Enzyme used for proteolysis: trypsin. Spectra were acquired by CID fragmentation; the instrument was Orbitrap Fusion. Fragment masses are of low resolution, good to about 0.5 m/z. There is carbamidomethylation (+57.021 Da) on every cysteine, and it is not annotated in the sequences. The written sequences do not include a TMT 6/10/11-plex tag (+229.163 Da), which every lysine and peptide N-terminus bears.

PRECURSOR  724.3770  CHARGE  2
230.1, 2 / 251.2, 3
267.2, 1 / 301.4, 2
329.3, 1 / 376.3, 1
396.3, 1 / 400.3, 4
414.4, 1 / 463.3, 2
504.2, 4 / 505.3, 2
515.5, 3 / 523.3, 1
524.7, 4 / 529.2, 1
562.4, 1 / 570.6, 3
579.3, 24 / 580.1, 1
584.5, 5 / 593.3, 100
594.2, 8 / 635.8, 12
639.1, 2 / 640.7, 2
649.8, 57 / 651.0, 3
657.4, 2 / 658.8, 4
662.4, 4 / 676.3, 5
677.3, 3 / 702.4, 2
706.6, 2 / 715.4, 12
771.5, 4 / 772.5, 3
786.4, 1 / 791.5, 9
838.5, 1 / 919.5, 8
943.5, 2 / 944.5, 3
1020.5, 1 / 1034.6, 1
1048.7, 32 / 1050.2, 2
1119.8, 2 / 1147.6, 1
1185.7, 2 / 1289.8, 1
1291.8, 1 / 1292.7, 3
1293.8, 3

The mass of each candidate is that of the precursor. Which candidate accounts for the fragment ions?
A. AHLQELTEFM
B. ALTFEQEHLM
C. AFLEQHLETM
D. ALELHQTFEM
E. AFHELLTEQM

ALTFEQEHLM, choice B.

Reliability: secure
Fragment annotation:
y3 400.3
y5 657.4
b3 515.5
b4 662.4
b5 791.5
b6 919.5
b7 1048.7
b8^2 593.3
b9^2 649.8
precursor-H2O^2 715.4